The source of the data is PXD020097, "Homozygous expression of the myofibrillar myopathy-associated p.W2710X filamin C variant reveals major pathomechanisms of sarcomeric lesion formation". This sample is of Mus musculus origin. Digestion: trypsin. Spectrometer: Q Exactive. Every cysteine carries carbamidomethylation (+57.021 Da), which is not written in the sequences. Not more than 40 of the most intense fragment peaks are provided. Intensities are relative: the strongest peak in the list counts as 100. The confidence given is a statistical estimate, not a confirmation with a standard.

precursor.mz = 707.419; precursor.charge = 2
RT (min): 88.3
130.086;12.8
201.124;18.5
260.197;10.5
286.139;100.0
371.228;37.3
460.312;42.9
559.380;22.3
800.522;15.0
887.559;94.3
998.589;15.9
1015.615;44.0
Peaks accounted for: y1-NH3 = 130.086, SL internal = 201.124, y2 = 260.197, b3 = 286.139, y4 = 460.312, y5 = 559.380, y7 = 800.522, y8 = 887.559, y9-NH3 = 998.589, y9 = 1015.615
Top candidate: IGDLQSQIVSLLK, confident
PTMs: none; Calculated mass: 1412.8239 Da; Bonds covered: 7 of 12; Measured neutral mass: 1412.823 Da